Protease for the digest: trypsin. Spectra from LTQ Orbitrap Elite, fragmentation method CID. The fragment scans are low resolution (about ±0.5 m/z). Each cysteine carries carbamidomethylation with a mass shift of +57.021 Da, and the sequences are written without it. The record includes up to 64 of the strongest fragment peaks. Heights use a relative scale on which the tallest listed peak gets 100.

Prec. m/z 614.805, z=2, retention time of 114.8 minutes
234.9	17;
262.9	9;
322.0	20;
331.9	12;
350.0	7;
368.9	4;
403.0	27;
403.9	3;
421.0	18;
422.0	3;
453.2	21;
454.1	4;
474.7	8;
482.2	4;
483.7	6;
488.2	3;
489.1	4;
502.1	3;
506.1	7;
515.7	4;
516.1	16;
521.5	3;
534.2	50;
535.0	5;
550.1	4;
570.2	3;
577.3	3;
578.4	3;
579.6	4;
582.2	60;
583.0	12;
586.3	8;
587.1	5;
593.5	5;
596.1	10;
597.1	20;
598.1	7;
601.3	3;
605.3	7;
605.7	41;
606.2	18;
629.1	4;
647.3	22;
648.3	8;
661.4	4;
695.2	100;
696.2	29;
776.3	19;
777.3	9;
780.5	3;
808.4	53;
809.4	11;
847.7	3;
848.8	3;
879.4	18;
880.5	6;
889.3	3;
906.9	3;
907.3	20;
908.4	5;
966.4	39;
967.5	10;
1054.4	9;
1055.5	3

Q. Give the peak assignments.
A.
453.2: y3
582.2: y4
695.2: y5
808.4: y6
879.4: y7
966.4: y8
483.7: y8 2+
262.9: b2
350.0: b3
421.0: b4
534.2: b5
647.3: b6
776.3: b7
907.3: b8
1054.4: b9
331.9: b3-H2O
403.0: b4-H2O
516.1: b5-H2O
889.3: b8-H2O
234.9: a2
322.0: a3 or y2
605.7: prec-H2O 2+
403.9: b4-H2O 13C
422.0: b4 13C
454.1: y3 13C
535.0: b5 13C
583.0: y4 13C
648.3: b6 13C
696.2: y5 13C
777.3: b7 13C
809.4: y6 13C
880.5: y7 13C
908.4: b8 13C
967.5: y8 13C
1055.5: b9 13C

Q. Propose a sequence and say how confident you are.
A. DFSAIIEMFR, secure

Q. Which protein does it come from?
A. 3-hydroxyisobutyrate dehydrogenase (A4U53_00240, A0A179BUF9, Rhizobium leguminosarum), residues 281 to 290 (shared; other genes: 10).